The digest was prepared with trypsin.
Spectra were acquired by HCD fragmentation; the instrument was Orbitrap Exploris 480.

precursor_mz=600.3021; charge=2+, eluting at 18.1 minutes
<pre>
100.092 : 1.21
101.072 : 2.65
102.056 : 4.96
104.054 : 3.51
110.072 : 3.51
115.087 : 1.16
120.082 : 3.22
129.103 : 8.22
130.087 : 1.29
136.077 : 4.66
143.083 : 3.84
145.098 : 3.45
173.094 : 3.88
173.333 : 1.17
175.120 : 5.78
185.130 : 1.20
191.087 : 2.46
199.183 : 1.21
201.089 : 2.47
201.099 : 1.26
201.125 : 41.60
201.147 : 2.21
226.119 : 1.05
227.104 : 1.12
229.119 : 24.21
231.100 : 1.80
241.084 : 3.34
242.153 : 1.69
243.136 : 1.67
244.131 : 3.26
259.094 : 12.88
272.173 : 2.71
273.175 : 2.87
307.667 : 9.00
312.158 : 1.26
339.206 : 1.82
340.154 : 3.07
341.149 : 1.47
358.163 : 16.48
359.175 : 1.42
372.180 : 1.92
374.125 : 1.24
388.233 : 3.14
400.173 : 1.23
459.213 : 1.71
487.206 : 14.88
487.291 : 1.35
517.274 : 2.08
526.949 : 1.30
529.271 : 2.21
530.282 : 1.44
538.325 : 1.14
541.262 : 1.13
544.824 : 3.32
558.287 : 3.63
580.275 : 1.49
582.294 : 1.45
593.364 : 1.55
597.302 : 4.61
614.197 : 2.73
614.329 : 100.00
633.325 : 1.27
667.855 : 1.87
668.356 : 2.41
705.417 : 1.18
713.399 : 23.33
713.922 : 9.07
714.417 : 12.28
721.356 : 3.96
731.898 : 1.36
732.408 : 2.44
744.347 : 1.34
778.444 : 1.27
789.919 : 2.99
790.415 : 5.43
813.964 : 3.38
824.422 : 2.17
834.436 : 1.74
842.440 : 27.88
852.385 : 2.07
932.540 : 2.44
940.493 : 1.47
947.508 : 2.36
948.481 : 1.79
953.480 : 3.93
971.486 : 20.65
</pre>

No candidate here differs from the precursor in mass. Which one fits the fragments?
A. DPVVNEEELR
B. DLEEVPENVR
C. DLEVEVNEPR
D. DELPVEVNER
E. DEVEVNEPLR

B. b and y ions matched in the spectrum: 2 for A, 11 for B, 8 for C, 4 for D and 1 for E.

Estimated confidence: firm, 99%
Assigned peaks: 102.06 imm(E); 175.12 y1; 201.13 a2; 227.10 int. PE; 229.12 b2; 231.10 int. EE-CO; 241.08 int. EE-H2O; 243.14 int. LE; 259.09 int. EE; 307.67 y5²⁺; 340.15 b3-H2O; 341.15 int. PEN; 358.16 b3; 372.18 int. LEE; 388.23 y3; 459.21 a4; 487.21 b4; 517.27 y4; 597.30 y5-NH3; 614.33 y5; 713.40 y6; 842.44 y7; 953.48 y8-H2O; 971.49 y8